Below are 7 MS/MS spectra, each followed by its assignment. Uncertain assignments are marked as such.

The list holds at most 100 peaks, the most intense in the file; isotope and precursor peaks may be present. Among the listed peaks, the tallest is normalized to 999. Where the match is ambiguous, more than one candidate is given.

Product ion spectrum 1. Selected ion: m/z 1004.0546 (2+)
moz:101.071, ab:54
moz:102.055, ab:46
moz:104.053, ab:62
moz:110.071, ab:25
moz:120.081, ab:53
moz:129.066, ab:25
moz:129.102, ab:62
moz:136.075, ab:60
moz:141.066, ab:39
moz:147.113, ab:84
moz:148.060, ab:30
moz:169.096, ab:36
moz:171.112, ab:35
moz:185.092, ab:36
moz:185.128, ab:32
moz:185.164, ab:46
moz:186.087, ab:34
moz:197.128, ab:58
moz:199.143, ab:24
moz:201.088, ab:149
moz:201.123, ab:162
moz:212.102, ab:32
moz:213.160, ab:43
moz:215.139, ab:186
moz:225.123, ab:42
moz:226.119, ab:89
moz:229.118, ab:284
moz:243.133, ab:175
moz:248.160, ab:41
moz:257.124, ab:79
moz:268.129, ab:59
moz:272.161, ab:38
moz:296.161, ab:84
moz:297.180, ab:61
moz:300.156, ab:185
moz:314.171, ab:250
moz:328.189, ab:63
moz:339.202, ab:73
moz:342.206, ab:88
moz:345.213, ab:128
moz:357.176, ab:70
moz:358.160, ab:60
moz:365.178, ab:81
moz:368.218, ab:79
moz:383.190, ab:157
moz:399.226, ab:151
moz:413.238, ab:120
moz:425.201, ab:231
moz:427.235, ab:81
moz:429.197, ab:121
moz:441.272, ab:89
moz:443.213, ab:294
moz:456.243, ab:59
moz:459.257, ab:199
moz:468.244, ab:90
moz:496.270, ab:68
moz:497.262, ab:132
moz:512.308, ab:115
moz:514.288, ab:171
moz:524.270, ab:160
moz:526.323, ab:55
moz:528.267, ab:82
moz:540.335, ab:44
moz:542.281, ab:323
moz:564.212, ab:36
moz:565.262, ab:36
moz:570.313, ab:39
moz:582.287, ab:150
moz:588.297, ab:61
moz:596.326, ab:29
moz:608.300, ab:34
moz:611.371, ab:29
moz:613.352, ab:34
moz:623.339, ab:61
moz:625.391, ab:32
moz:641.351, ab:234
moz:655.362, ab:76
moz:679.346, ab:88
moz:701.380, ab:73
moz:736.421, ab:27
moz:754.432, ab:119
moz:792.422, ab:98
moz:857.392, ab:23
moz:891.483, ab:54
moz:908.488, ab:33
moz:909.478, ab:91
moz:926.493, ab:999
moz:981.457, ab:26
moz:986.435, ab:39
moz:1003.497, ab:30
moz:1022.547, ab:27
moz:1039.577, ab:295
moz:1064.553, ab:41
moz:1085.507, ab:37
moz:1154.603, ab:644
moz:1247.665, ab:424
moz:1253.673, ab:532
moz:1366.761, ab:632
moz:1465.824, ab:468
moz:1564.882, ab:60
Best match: no confident match
Precursor neutral mass: 2006.095 Da

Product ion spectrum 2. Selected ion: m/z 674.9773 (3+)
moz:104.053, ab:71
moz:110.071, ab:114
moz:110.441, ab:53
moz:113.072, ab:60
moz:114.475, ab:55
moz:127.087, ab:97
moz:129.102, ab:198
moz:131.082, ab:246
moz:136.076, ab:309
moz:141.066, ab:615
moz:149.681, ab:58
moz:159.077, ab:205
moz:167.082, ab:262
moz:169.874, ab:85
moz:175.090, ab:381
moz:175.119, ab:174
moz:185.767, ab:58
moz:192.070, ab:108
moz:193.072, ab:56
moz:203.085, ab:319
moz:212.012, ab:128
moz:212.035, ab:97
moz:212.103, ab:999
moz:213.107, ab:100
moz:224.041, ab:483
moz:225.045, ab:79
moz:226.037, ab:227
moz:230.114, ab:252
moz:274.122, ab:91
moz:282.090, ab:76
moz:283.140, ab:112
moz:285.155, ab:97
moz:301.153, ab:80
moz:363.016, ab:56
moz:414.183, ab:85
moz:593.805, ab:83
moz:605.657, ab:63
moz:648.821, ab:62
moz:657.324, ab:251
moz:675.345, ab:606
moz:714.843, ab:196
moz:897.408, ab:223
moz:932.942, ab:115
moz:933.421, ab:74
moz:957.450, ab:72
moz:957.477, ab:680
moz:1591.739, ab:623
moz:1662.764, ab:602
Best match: GTAMAYDQIDGAPEERE(+14.02)R (10%); or GTAMAYDQIDGAPE(+14.02)ERER (10%); or GTAMAYDQIDGAPEE(+14.02)RER (10%); or GTAMAYDQIDGAPEER(+14.02)ER (5%)
The peaks do not settle the modification site.
Precursor neutral mass: 2021.910 Da
Fragment annotation for the leading candidate: Imm-M 104.053, a2 131.082, Imm-Y 136.076, b2-H2O 141.066, b2 159.077, int(AM-CO) 175.090, y1 175.119, int(AM) 203.085, b3-H2O 212.103, b3-H2O M+1 213.107, b3 230.114, int(AMA) 274.122, y2-NH3 301.153, b5-H2O 414.183, y11-NH3^2 648.821, y11^2 657.324, y12^2 714.843, y15^2 897.408, y16^2 932.942, b9-H2O 933.421, y8 957.477, y13 1591.739, y14 1662.764

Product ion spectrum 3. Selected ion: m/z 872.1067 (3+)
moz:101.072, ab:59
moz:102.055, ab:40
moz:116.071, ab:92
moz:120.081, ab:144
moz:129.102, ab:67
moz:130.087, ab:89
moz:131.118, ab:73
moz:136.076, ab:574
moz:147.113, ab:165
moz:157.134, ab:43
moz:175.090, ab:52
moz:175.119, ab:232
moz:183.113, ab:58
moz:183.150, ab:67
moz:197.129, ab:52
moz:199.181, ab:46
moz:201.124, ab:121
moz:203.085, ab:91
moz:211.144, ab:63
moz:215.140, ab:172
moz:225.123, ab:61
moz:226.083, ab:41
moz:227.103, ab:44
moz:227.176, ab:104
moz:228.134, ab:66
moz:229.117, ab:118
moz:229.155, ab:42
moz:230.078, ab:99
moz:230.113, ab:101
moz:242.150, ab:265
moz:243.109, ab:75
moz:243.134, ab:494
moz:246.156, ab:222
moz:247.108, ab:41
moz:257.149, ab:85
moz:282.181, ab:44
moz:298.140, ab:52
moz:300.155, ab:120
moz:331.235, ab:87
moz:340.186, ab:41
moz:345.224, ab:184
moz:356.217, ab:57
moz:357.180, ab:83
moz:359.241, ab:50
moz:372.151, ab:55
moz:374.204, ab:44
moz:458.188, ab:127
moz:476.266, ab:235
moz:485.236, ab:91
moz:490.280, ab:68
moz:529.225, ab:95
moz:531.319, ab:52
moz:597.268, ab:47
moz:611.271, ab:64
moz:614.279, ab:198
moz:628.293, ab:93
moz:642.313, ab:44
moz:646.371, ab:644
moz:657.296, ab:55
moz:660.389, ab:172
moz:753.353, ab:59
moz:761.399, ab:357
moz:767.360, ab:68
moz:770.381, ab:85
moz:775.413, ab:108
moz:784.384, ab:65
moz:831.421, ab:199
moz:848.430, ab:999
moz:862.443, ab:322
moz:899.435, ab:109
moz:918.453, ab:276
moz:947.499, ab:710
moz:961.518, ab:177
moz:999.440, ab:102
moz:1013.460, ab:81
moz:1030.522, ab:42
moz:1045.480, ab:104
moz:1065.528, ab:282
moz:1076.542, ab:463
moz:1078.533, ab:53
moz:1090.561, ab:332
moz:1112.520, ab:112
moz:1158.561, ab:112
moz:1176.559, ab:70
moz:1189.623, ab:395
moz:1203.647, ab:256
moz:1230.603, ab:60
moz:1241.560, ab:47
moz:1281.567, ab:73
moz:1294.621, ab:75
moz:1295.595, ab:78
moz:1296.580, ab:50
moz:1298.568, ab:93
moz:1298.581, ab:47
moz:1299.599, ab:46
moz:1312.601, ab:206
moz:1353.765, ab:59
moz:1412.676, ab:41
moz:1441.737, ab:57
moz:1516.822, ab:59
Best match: not identified
Precursor neutral mass: 2613.298 Da

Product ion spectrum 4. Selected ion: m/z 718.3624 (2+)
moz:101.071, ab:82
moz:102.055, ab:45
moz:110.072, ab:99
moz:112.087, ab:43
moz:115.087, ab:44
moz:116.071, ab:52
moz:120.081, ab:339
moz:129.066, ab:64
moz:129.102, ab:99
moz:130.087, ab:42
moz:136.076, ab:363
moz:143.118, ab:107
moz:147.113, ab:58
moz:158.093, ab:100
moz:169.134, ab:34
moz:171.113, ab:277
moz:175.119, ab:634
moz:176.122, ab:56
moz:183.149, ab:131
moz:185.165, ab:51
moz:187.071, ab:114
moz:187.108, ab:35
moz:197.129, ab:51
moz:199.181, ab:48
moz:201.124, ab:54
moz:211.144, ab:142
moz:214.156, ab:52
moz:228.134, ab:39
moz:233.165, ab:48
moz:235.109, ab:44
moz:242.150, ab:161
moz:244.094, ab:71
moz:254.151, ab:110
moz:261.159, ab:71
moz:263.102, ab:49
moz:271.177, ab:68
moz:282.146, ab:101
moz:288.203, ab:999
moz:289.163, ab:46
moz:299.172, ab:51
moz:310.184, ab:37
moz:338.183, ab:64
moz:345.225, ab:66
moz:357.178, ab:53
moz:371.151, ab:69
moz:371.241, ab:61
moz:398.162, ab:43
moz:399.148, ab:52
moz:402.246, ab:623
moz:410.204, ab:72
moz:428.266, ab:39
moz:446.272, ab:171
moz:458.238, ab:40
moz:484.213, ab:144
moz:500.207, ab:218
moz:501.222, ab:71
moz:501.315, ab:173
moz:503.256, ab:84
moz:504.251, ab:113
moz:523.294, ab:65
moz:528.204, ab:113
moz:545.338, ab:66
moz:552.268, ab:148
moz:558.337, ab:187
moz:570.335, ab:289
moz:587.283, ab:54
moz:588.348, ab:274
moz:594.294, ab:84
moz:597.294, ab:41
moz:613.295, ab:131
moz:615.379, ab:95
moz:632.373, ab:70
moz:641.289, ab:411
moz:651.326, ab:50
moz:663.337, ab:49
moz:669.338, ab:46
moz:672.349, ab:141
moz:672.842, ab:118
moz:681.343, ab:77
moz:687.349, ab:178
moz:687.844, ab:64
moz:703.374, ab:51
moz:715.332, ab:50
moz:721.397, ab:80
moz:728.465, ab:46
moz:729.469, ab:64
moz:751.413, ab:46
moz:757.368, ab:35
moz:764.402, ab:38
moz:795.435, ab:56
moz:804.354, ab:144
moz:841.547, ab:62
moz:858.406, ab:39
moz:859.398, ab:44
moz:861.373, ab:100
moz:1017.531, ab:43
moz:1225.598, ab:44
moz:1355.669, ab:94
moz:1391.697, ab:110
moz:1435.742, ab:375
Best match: IGADFLYSVGTLR with an aluminium ion in place of three protons (+23.958 Da); the site is not settled (90%)
Precursor neutral mass: 1434.710 Da
Fragment annotation: Imm-R-NH3 112.087, Imm-F 120.081, Imm-Y 136.076, a2 143.118, y1-NH3 158.093, b2 171.113, y1 175.119, y1 M+1 176.122, a3 214.156, b3 242.150, y2-NH3 271.177, y2 288.203, y3-H2O 371.241, y4-H2O 428.266, y4 446.272, a5 500.207, b5 528.204, y5 545.338, a6 613.295, y6 632.373, b6 641.289, y7 795.435, b7 804.354

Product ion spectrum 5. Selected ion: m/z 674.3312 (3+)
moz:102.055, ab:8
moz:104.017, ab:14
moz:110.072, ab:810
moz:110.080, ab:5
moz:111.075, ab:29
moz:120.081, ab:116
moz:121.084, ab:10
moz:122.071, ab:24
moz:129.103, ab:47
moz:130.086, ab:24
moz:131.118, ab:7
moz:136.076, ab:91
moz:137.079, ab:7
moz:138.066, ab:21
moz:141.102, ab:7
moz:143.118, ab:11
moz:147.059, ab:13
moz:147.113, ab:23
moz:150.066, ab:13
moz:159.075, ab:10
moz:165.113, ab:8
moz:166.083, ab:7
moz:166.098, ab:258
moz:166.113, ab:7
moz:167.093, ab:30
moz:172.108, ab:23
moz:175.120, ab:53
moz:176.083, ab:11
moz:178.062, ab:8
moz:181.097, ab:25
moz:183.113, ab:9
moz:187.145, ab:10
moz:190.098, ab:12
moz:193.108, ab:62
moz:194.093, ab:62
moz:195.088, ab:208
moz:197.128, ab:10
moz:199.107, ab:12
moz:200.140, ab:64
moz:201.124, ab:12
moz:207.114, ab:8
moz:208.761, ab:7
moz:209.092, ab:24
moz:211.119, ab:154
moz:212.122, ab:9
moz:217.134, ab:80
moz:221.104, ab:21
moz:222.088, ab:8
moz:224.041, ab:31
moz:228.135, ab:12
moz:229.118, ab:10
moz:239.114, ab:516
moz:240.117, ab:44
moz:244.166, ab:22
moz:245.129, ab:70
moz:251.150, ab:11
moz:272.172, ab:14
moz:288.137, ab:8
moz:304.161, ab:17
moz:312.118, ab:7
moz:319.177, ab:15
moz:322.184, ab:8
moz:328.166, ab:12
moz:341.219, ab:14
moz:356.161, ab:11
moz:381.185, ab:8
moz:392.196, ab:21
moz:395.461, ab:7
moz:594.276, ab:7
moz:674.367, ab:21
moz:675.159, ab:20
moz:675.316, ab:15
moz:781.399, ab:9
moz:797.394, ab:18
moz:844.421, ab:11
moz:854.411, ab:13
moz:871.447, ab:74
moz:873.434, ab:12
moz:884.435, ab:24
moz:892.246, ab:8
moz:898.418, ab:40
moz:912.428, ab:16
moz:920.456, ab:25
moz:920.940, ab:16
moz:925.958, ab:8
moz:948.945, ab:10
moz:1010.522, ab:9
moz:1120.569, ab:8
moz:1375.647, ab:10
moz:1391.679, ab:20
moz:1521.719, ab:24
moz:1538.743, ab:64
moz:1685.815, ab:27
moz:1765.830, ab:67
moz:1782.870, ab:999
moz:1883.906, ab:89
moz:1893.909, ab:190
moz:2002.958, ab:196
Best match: HTPFFSNYRPQFYFR(+14.02) (35%)
Precursor neutral mass: 2019.972 Da
Fragment annotation: Imm-H 110.072, Imm-H M+1 111.075, Imm-F 120.081, Imm-F M+1 121.084, Imm-Y 136.076, Imm-Y M+1 137.079, y1-NH3 172.108, int(TP-H2O) 181.097, int(TP) 199.107, a2 211.119, a2 M+1 212.122, int(PF-CO) 217.134, b2-H2O 221.104, b2 239.114, b2 M+1 240.117, int(PF) 245.129, y2-NH3 319.177, int(PFF) 392.196, y6-NH3 854.411, y6 871.447, y7-NH3 1010.522, b11 1375.647, y10 1391.679, y11-NH3 1521.719, y11 1538.743, b13 1685.815, y13-NH3 1765.830, y13 1782.870, y14 1883.906

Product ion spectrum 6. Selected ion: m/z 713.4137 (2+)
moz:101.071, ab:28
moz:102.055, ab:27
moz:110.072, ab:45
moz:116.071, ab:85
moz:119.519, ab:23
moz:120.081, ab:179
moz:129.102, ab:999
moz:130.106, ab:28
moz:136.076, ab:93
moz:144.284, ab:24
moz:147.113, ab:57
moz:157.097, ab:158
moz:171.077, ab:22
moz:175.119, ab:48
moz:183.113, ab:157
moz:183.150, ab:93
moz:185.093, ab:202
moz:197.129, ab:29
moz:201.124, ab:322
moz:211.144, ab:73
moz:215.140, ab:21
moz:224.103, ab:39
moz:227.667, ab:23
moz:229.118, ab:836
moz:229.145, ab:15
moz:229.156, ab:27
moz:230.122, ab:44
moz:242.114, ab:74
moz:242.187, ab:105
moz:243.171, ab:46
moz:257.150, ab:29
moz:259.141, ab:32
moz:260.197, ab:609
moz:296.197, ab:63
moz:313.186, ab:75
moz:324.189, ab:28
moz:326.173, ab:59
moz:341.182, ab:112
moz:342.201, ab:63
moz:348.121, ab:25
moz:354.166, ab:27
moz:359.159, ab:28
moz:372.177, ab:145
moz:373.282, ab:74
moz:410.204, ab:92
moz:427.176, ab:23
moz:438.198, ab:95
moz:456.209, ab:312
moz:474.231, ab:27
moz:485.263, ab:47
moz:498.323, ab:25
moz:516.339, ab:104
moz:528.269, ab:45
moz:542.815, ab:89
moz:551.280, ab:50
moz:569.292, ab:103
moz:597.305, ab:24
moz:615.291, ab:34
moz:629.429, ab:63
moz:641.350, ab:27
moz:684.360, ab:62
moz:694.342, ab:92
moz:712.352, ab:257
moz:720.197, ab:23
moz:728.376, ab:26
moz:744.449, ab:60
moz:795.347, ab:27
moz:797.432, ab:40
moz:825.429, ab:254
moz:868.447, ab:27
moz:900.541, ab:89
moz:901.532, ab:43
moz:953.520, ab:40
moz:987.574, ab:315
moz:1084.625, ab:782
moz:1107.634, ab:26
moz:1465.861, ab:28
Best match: LDLPSGVDIE(+14.02)IKL (90%)
Calculated mass: 1424.8126 Da; Precursor neutral mass: 1424.813 Da
Fragment annotation: int(GV-CO) 129.102, int(GV-CO) M+1 130.106, int(GV) 157.097, int(LP-CO) 183.150, int(PS) 185.093, a2 201.124, int(LP) 211.144, int(PSG-H2O) 224.103, b2 229.118, int(IE(+14.02)-CO) 229.156, b2 M+1 230.122, int(PSG) 242.114, y2-H2O 242.187, y2-NH3 243.171, int(IE(+14.02)) 257.150, y2 260.197, b3-H2O 324.189, int(DLP) 326.173, int(PSGV) 341.182, b3 342.201, int(DIE(+14.02)-H2O) 354.166, int(SGVD) 359.159, int(DIE(+14.02)) 372.177, y3 373.282, int(PSGVD) 456.209, int(DIE(+14.02)I) 485.263, y4-H2O 498.323, y4 516.339, y10^2 542.815, int(PSGVDI) 569.292, y5 629.429, y6 744.449, y8 900.541, y9 987.574, y10 1084.625

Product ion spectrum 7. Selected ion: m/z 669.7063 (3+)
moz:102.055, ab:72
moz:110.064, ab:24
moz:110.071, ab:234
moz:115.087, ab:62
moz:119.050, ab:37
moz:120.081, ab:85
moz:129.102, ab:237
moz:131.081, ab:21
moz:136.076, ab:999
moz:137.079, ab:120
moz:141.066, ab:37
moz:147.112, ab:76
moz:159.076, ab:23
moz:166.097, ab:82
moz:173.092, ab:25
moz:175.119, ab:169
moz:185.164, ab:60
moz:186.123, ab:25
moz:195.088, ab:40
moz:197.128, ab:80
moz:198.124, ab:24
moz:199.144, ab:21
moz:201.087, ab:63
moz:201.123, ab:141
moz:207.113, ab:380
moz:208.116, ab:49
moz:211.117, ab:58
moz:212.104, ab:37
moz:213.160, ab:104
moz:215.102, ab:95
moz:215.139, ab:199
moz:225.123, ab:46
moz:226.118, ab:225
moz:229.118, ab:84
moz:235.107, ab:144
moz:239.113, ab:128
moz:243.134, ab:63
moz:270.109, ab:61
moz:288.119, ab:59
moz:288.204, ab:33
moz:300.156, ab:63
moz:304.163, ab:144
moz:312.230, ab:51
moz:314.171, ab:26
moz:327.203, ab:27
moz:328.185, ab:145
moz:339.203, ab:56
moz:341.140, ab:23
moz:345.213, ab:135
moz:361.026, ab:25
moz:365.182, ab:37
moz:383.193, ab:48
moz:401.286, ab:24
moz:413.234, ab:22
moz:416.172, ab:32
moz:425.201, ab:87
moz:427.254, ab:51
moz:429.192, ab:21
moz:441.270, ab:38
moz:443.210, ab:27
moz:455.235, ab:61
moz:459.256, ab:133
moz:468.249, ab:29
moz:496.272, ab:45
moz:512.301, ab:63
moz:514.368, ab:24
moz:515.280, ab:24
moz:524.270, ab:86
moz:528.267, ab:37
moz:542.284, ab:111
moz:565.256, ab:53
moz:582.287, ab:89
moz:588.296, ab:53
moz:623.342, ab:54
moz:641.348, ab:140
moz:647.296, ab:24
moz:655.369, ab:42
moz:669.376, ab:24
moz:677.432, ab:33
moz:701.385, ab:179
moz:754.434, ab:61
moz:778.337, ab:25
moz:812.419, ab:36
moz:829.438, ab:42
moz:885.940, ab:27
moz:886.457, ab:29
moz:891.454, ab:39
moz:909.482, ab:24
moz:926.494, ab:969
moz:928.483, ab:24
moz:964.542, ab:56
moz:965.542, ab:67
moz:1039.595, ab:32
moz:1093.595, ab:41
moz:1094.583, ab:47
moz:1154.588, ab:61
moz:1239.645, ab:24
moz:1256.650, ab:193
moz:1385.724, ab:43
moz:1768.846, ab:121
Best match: no confident match
Precursor neutral mass: 2006.097 Da

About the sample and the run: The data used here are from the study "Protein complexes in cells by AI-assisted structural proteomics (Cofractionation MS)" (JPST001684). In terms of species, the sample is from Bacillus subtilis subsp. subtilis str. 168. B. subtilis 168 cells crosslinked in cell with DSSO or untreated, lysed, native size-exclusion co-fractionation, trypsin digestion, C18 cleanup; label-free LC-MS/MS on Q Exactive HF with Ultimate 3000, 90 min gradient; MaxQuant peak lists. Digestion enzyme: trypsin.